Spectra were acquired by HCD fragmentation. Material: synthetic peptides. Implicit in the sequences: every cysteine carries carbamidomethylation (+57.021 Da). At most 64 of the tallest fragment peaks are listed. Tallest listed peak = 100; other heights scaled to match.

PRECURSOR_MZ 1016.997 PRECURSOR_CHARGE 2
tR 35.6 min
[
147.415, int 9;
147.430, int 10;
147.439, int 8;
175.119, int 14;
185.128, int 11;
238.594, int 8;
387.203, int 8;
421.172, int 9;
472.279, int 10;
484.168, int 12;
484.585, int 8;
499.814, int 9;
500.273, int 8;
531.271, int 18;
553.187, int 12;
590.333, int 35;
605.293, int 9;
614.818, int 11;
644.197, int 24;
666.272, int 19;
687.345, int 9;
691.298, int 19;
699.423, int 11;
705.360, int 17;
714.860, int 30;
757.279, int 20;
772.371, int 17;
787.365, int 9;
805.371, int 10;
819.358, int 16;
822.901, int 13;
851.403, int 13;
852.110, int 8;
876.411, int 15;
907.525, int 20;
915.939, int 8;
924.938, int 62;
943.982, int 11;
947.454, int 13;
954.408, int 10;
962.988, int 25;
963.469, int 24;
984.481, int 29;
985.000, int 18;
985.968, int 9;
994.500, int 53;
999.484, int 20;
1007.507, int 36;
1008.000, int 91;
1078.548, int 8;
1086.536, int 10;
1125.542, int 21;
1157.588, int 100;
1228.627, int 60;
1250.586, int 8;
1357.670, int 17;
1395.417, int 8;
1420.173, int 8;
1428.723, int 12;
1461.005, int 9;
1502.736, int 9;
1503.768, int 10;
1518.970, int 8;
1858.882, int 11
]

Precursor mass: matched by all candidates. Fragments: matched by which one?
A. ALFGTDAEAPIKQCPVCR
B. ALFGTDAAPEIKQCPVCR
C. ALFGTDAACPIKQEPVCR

A = ALFGTDAEAPIKQCPVCR.

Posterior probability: 99%
Labelled peaks:
m/z 175.119: y1
m/z 185.128: b2
m/z 421.172: internal FGTD
m/z 531.271: y4
m/z 605.293: b6
m/z 614.818: y10++
m/z 691.298: y5
m/z 714.860: y12++
m/z 772.371: y13++
m/z 787.365: b8-H2O
m/z 805.371: b8
m/z 819.358: y6
m/z 822.901: y14++
m/z 851.403: y15++
m/z 876.411: b9
m/z 915.939: y16-H2O++
m/z 924.938: y16++
m/z 947.454: y7
m/z 1008.000: precursor-H2O++
m/z 1086.536: b11
m/z 1157.588: y9
m/z 1228.627: y10
m/z 1357.670: y11
m/z 1502.736: b14
m/z 1858.882: b17